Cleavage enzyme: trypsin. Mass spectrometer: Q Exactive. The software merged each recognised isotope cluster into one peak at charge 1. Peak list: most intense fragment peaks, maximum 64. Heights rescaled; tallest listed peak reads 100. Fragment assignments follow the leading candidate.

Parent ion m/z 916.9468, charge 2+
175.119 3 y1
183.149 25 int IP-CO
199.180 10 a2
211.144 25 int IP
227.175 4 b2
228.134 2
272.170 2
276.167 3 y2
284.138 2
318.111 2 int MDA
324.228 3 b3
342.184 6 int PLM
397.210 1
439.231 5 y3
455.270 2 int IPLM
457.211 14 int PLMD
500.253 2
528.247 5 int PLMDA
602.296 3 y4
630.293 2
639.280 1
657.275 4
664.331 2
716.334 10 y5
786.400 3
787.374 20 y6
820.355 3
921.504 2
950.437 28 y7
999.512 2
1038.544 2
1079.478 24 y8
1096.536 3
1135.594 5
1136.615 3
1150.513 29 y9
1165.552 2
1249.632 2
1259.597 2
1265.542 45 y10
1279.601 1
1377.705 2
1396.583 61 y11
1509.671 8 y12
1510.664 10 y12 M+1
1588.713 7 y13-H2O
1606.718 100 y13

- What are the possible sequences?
  - LIPLMDAEYANYYTR | 0.99

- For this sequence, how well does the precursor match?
  Error -1.3 ppm vs. calculated m/z 916.9480.

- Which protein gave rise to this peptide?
  Splicing factor 3B subunit 1 (SF3B1, O75533), residues 753 to 767.